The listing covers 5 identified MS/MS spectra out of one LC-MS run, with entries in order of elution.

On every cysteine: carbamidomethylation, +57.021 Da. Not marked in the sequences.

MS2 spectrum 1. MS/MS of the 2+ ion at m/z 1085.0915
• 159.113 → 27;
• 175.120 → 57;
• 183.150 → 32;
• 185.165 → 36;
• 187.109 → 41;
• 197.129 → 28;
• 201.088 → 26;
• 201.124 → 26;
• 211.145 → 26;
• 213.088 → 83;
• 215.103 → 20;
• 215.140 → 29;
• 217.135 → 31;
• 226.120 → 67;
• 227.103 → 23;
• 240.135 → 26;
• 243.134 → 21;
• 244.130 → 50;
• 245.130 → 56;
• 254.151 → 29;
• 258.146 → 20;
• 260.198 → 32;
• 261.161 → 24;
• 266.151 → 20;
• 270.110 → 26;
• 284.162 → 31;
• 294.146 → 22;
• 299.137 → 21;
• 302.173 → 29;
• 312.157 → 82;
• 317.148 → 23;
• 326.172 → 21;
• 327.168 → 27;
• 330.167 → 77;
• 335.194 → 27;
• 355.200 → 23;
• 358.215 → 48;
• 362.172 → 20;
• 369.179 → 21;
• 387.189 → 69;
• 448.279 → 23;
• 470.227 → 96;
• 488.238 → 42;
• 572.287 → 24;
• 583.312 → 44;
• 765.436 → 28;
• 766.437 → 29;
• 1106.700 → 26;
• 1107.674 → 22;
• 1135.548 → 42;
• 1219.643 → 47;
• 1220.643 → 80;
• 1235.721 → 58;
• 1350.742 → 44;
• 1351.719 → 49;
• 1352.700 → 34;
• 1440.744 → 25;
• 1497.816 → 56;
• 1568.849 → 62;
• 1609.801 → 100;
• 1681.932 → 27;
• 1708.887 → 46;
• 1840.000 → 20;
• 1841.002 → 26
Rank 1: [Acetyl]-TSVGTLAFDEYGRPFLIIK
Reliability: 0.90
Formula: C102H157N23O29; Theoretical neutral mass: 2168.1518 Da; Mass error: +7.7 ppm; Bonds covered: 8 of 18; Taxon: Cavia porcellus
Peak identities:
• 159.113 → 27 = none;
• 175.120 → 57 = none;
• 183.150 → 32 = none;
• 185.165 → 36 = none;
• 187.109 → 41 = none;
• 197.129 → 28 = none;
• 201.088 → 26 = none;
• 201.124 → 26 = none;
• 211.145 → 26 = none;
• 213.088 → 83 = b2-H2O;
• 215.103 → 20 = none;
• 215.140 → 29 = none;
• 217.135 → 31 = none;
• 226.120 → 67 = int(SVG-H2O);
• 227.103 → 23 = none;
• 240.135 → 26 = int(VGT-H2O);
• 243.134 → 21 = none;
• 244.130 → 50 = int(SVG);
• 245.130 → 56 = none;
• 254.151 → 29 = none;
• 258.146 → 20 = int(VGT);
• 260.198 → 32 = y2;
• 261.161 → 24 = none;
• 266.151 → 20 = none;
• 270.110 → 26 = none;
• 284.162 → 31 = none;
• 294.146 → 22 = none;
• 299.137 → 21 = none;
• 302.173 → 29 = a3;
• 312.157 → 82 = b3-H2O;
• 317.148 → 23 = none;
• 326.172 → 21 = none;
• 327.168 → 27 = none;
• 330.167 → 77 = b3;
• 335.194 → 27 = none;
• 355.200 → 23 = none;
• 358.215 → 48 = int(PFL);
• 362.172 → 20 = none;
• 369.179 → 21 = b4-H2O;
• 387.189 → 69 = b4;
• 448.279 → 23 = none;
• 470.227 → 96 = b5-H2O;
• 488.238 → 42 = b5;
• 572.287 → 24 = none;
• 583.312 → 44 = b6-H2O;
• 765.436 → 28 = none;
• 766.437 → 29 = none;
• 1106.700 → 26 = none;
• 1107.674 → 22 = none;
• 1135.548 → 42 = none;
• 1219.643 → 47 = none;
• 1220.643 → 80 = none;
• 1235.721 → 58 = y10;
• 1350.742 → 44 = y11;
• 1351.719 → 49 = none;
• 1352.700 → 34 = none;
• 1440.744 → 25 = none;
• 1497.816 → 56 = y12;
• 1568.849 → 62 = y13;
• 1609.801 → 100 = none;
• 1681.932 → 27 = y14;
• 1708.887 → 46 = none;
• 1840.000 → 20 = y16;
• 1841.002 → 26 = y16 13C

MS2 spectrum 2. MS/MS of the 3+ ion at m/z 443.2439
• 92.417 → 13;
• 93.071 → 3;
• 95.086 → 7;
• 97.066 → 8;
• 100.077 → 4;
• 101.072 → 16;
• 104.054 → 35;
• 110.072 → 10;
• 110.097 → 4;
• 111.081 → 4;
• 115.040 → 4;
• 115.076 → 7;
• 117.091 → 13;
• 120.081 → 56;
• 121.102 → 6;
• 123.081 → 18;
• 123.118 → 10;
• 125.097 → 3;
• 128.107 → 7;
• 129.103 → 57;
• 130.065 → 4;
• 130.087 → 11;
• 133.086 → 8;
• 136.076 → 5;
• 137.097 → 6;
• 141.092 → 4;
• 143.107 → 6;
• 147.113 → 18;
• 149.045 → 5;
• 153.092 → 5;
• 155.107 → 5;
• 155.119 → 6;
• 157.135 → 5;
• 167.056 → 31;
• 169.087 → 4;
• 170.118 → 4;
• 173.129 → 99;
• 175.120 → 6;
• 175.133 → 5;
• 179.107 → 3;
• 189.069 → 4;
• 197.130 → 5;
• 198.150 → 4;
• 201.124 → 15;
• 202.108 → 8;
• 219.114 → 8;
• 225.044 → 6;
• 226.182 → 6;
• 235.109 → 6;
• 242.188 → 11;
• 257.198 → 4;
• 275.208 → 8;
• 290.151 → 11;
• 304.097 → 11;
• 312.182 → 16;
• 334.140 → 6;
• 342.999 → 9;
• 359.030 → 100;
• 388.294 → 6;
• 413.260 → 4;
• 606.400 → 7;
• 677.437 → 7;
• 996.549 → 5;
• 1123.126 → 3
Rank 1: TVMGDFAAFLKK
Reliability: 0.99
Formula: C62H98N14O16S; Theoretical neutral mass: 1326.7006 Da; Mass error: +7.0 ppm; Bonds covered: 7 of 11; Taxon: Cavia porcellus
Peak identities:
• 92.417 → 13 = none;
• 93.071 → 3 = none;
• 95.086 → 7 = none;
• 97.066 → 8 = none;
• 100.077 → 4 = none;
• 101.072 → 16 = none;
• 104.054 → 35 = M immonium;
• 110.072 → 10 = none;
• 110.097 → 4 = none;
• 111.081 → 4 = none;
• 115.040 → 4 = none;
• 115.076 → 7 = none;
• 117.091 → 13 = none;
• 120.081 → 56 = F immonium;
• 121.102 → 6 = none;
• 123.081 → 18 = none;
• 123.118 → 10 = none;
• 125.097 → 3 = none;
• 128.107 → 7 = none;
• 129.103 → 57 = y1-H2O;
• 130.065 → 4 = none;
• 130.087 → 11 = y1-NH3;
• 133.086 → 8 = none;
• 136.076 → 5 = none;
• 137.097 → 6 = none;
• 141.092 → 4 = none;
• 143.107 → 6 = none;
• 147.113 → 18 = y1;
• 149.045 → 5 = none;
• 153.092 → 5 = none;
• 155.107 → 5 = none;
• 155.119 → 6 = none;
• 157.135 → 5 = none;
• 167.056 → 31 = none;
• 169.087 → 4 = none;
• 170.118 → 4 = none;
• 173.129 → 99 = a2;
• 175.120 → 6 = none;
• 175.133 → 5 = none;
• 179.107 → 3 = none;
• 189.069 → 4 = none;
• 197.130 → 5 = none;
• 198.150 → 4 = none;
• 201.124 → 15 = b2;
• 202.108 → 8 = none;
• 219.114 → 8 = none;
• 225.044 → 6 = none;
• 226.182 → 6 = none;
• 235.109 → 6 = none;
• 242.188 → 11 = none;
• 257.198 → 4 = y2-H2O;
• 275.208 → 8 = y2;
• 290.151 → 11 = int(FAA);
• 304.097 → 11 = int(MGD);
• 312.182 → 16 = none;
• 334.140 → 6 = int(DFA);
• 342.999 → 9 = none;
• 359.030 → 100 = none;
• 388.294 → 6 = y3;
• 413.260 → 4 = none;
• 606.400 → 7 = y5;
• 677.437 → 7 = y6;
• 996.549 → 5 = y9;
• 1123.126 → 3 = none

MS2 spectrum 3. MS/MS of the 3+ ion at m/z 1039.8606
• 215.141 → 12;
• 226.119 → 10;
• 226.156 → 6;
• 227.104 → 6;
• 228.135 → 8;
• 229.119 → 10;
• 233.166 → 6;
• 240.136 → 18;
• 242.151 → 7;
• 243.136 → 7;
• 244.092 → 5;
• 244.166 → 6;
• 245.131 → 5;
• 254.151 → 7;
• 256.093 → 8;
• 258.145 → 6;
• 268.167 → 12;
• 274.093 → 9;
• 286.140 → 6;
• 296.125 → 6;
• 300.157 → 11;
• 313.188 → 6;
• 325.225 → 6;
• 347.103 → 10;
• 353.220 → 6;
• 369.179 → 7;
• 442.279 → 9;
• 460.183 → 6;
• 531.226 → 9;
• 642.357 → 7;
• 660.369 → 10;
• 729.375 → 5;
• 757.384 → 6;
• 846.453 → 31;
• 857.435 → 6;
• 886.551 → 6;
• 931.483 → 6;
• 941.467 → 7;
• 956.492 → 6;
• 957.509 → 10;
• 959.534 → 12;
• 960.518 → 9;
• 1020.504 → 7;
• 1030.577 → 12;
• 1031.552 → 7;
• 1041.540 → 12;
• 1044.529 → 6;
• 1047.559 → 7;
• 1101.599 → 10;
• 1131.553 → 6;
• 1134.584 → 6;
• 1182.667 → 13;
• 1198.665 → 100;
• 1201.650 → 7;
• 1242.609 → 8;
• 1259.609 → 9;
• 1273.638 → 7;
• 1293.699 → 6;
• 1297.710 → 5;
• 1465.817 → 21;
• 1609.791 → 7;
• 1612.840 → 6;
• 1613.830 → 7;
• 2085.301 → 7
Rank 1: DACLAEGSLFQDPTFPAVPAALGFAELGPR
Reliability: 0.90
Formula: C141H213N35O43S; Theoretical neutral mass: 3116.5277 Da; Mass error: +10.3 ppm; Bonds covered: 12 of 29; Taxon: Cavia porcellus
Peak identities:
• 215.141 → 12 = none;
• 226.119 → 10 = none;
• 226.156 → 6 = none;
• 227.104 → 6 = none;
• 228.135 → 8 = none;
• 229.119 → 10 = none;
• 233.166 → 6 = none;
• 240.136 → 18 = int(PAA);
• 242.151 → 7 = int(ALG);
• 243.136 → 7 = none;
• 244.092 → 5 = none;
• 244.166 → 6 = none;
• 245.131 → 5 = none;
• 254.151 → 7 = none;
• 256.093 → 8 = none;
• 258.145 → 6 = int(GSL);
• 268.167 → 12 = int(PAV);
• 274.093 → 9 = none;
• 286.140 → 6 = none;
• 296.125 → 6 = none;
• 300.157 → 11 = int(ELG);
• 313.188 → 6 = int(AALG);
• 325.225 → 6 = none;
• 347.103 → 10 = b3;
• 353.220 → 6 = int(PAAL);
• 369.179 → 7 = none;
• 442.279 → 9 = y4;
• 460.183 → 6 = b4;
• 531.226 → 9 = b5;
• 642.357 → 7 = y6;
• 660.369 → 10 = none;
• 729.375 → 5 = none;
• 757.384 → 6 = none;
• 846.453 → 31 = y8;
• 857.435 → 6 = none;
• 886.551 → 6 = none;
• 931.483 → 6 = none;
• 941.467 → 7 = none;
• 956.492 → 6 = none;
• 957.509 → 10 = none;
• 959.534 → 12 = y9;
• 960.518 → 9 = none;
• 1020.504 → 7 = none;
• 1030.577 → 12 = y10;
• 1031.552 → 7 = none;
• 1041.540 → 12 = none;
• 1044.529 → 6 = none;
• 1047.559 → 7 = none;
• 1101.599 → 10 = y11;
• 1131.553 → 6 = none;
• 1134.584 → 6 = none;
• 1182.667 → 13 = none;
• 1198.665 → 100 = y12;
• 1201.650 → 7 = none;
• 1242.609 → 8 = none;
• 1259.609 → 9 = none;
• 1273.638 → 7 = none;
• 1293.699 → 6 = none;
• 1297.710 → 5 = y13;
• 1465.817 → 21 = y15;
• 1609.791 → 7 = none;
• 1612.840 → 6 = none;
• 1613.830 → 7 = none;
• 2085.301 → 7 = none

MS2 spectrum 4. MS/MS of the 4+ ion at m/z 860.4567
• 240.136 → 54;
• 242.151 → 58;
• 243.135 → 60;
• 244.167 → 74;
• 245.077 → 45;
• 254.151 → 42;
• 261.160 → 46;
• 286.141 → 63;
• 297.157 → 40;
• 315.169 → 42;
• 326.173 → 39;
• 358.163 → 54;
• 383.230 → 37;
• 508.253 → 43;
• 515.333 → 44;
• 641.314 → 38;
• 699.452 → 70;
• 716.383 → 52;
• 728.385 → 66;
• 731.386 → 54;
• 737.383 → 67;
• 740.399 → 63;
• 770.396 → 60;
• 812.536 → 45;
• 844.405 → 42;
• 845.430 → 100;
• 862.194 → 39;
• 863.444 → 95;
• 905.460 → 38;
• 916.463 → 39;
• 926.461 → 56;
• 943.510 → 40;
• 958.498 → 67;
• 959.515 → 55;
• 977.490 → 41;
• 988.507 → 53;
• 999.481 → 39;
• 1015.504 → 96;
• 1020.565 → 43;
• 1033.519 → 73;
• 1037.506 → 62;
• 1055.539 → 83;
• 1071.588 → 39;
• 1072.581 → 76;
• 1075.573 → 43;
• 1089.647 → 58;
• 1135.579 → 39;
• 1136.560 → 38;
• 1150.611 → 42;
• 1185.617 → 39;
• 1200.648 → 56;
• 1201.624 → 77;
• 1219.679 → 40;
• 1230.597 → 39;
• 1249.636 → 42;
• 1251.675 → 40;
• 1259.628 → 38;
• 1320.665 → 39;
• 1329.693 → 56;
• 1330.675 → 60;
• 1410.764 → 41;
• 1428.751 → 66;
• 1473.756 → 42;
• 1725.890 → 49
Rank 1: IVTGGVQDLGDITTLEDPSVVEEILNAFQTHK
Reliability: 0.90
Formula: C151H244N38O53; Theoretical neutral mass: 3437.7566 Da; Mass error: +11.9 ppm; Bonds covered: 9 of 31; Taxon: Cavia porcellus
Peak identities:
• 240.136 → 54 = none;
• 242.151 → 58 = none;
• 243.135 → 60 = none;
• 244.167 → 74 = none;
• 245.077 → 45 = none;
• 254.151 → 42 = none;
• 261.160 → 46 = none;
• 286.141 → 63 = int(DLG);
• 297.157 → 40 = none;
• 315.169 → 42 = int(VTGG);
• 326.173 → 39 = none;
• 358.163 → 54 = int(LED);
• 383.230 → 37 = int(PSVV);
• 508.253 → 43 = none;
• 515.333 → 44 = none;
• 641.314 → 38 = int(PSVVEE);
• 699.452 → 70 = none;
• 716.383 → 52 = none;
• 728.385 → 66 = none;
• 731.386 → 54 = y6;
• 737.383 → 67 = none;
• 740.399 → 63 = none;
• 770.396 → 60 = b8;
• 812.536 → 45 = none;
• 844.405 → 42 = none;
• 845.430 → 100 = y7;
• 862.194 → 39 = none;
• 863.444 → 95 = none;
• 905.460 → 38 = y16-NH3++;
• 916.463 → 39 = none;
• 926.461 → 56 = none;
• 943.510 → 40 = none;
• 958.498 → 67 = y8;
• 959.515 → 55 = none;
• 977.490 → 41 = none;
• 988.507 → 53 = none;
• 999.481 → 39 = none;
• 1015.504 → 96 = none;
• 1020.565 → 43 = none;
• 1033.519 → 73 = none;
• 1037.506 → 62 = b11-H2O;
• 1055.539 → 83 = b11;
• 1071.588 → 39 = y9;
• 1072.581 → 76 = none;
• 1075.573 → 43 = none;
• 1089.647 → 58 = none;
• 1135.579 → 39 = none;
• 1136.560 → 38 = none;
• 1150.611 → 42 = b12-H2O;
• 1185.617 → 39 = none;
• 1200.648 → 56 = y10;
• 1201.624 → 77 = none;
• 1219.679 → 40 = none;
• 1230.597 → 39 = none;
• 1249.636 → 42 = none;
• 1251.675 → 40 = b13-H2O;
• 1259.628 → 38 = none;
• 1320.665 → 39 = none;
• 1329.693 → 56 = y11;
• 1330.675 → 60 = none;
• 1410.764 → 41 = y12-H2O;
• 1428.751 → 66 = y12;
• 1473.756 → 42 = none;
• 1725.890 → 49 = none

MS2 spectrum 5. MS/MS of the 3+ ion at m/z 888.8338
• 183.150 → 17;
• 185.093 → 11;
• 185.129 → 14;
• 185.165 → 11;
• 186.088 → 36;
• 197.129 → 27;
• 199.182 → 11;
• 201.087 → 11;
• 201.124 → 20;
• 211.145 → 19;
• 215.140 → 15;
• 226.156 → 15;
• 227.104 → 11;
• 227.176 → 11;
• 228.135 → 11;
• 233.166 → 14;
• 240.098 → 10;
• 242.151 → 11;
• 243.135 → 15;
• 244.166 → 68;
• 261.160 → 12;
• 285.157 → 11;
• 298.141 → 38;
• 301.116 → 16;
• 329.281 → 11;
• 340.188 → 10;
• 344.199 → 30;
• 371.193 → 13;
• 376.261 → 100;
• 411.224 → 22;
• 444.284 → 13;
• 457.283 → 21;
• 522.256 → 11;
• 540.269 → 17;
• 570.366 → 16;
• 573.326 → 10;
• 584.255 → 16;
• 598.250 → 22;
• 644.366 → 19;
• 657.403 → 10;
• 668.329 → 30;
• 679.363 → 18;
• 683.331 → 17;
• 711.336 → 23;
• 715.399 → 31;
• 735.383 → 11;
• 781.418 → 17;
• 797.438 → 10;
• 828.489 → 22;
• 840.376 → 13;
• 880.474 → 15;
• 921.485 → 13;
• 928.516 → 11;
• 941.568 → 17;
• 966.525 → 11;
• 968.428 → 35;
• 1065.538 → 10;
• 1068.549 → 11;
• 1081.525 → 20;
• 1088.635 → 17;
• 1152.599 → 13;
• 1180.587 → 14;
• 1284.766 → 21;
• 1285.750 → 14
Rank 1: NADPAELEQIVLSPVFILAAESLPK
Reliability: 0.99
Formula: C122H198N28O38; Theoretical neutral mass: 2663.4422 Da; Mass error: +14.0 ppm; Bonds covered: 17 of 24; Taxon: Cavia porcellus
Peak identities:
• 183.150 → 17 = none;
• 185.093 → 11 = none;
• 185.129 → 14 = none;
• 185.165 → 11 = none;
• 186.088 → 36 = b2;
• 197.129 → 27 = none;
• 199.182 → 11 = none;
• 201.087 → 11 = none;
• 201.124 → 20 = none;
• 211.145 → 19 = none;
• 215.140 → 15 = none;
• 226.156 → 15 = y2-H2O;
• 227.104 → 11 = none;
• 227.176 → 11 = none;
• 228.135 → 11 = none;
• 233.166 → 14 = none;
• 240.098 → 10 = none;
• 242.151 → 11 = none;
• 243.135 → 15 = none;
• 244.166 → 68 = y2;
• 261.160 → 12 = none;
• 285.157 → 11 = none;
• 298.141 → 38 = int(PAE);
• 301.116 → 16 = b3;
• 329.281 → 11 = none;
• 340.188 → 10 = none;
• 344.199 → 30 = int(PVF);
• 371.193 → 13 = int(LEQ);
• 376.261 → 100 = none;
• 411.224 → 22 = int(PAEL);
• 444.284 → 13 = y4;
• 457.283 → 21 = int(PVFI);
• 522.256 → 11 = none;
• 540.269 → 17 = int(PAELE);
• 570.366 → 16 = int(PVFIL);
• 573.326 → 10 = y5;
• 584.255 → 16 = none;
• 598.250 → 22 = b6;
• 644.366 → 19 = y6;
• 657.403 → 10 = none;
• 668.329 → 30 = int(PAELEQ);
• 679.363 → 18 = none;
• 683.331 → 17 = none;
• 711.336 → 23 = b7;
• 715.399 → 31 = y7;
• 735.383 → 11 = none;
• 781.418 → 17 = none;
• 797.438 → 10 = none;
• 828.489 → 22 = y8;
• 840.376 → 13 = b8;
• 880.474 → 15 = none;
• 921.485 → 13 = none;
• 928.516 → 11 = none;
• 941.568 → 17 = y9;
• 966.525 → 11 = none;
• 968.428 → 35 = b9;
• 1065.538 → 10 = none;
• 1068.549 → 11 = none;
• 1081.525 → 20 = b10;
• 1088.635 → 17 = y10;
• 1152.599 → 13 = a11;
• 1180.587 → 14 = b11;
• 1284.766 → 21 = y12;
• 1285.750 → 14 = none

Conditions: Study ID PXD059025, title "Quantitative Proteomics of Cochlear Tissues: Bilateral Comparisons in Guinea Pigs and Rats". Species in the dataset: Rattus norvegicus and Cavia porcellus. The sample: run type: fraction series; material: cochlea (whole tissue); health: healthy; extract: SDS-PAGE in-gel trypsin digest; fraction: gel slice 4. The proteins underwent trypsin digestion. Instrument: Q Exactive (fragmentation by HCD).